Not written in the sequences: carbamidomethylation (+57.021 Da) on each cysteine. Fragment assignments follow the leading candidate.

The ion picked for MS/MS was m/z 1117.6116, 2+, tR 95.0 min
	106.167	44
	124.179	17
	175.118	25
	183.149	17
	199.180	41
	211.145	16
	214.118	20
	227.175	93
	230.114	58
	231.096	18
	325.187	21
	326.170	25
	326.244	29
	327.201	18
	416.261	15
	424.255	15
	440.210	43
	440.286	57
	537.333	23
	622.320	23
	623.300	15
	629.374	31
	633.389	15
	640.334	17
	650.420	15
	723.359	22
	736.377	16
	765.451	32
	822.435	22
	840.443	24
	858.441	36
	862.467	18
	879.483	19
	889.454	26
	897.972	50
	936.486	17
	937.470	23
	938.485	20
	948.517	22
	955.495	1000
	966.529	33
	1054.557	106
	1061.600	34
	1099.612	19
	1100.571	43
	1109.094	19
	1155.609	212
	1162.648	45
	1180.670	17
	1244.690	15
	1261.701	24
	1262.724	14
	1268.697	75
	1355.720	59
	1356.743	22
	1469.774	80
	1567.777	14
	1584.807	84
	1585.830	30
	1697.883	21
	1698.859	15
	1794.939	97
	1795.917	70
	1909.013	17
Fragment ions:
y1+	175.118
y3+	416.261
y5+	629.374
y8+	858.441
y9+	955.495
y10+	1054.557
y11+	1155.609
y12+	1268.697
y13+	1355.720
y14+	1469.774
y15+	1584.807
y16+	1697.883
y17+	1794.939
y17++	897.972
b2+	227.175
b3+	326.244
b4+	440.286
b5+	537.333
b6+	650.420
b7+	765.451
b8+	879.483
b9+	966.529
b11+	1180.670
y8-H2O+	840.443
y15-NH3+	1567.777
y17-NH3++	889.454
b6-NH3+	633.389
b8-NH3+	862.467
b9-H2O+	948.517
b10-H2O+	1061.600
b11-H2O+	1162.648
b12-H2O+	1261.701
a2+	199.180
prec-NH3++	1109.094
int. PI-CO	183.149
int. PI	211.145
int. VN	214.118
int. NPI	325.187
int. PID	326.170
int. LVN	327.201
int. LVNP	424.255
int. NPID	440.210
int. PIDNSI	640.334
Top hit: ILVNPIDNSITVPGGDNVQLR
Reliability: 99%
Mods: none | Chemical formula: C97H164N28O32 | Precursor mass error: +0.9 ppm | Share of listed intensity explained: 83% | Order not shown by the fragments: G14-D16, N17-V18, Q19-L20

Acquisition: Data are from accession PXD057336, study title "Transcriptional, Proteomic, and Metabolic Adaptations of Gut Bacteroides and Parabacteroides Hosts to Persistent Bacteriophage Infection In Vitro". Digestion protease: trypsin. Which instrument and fragmentation? Orbitrap Exploris 480 and HCD.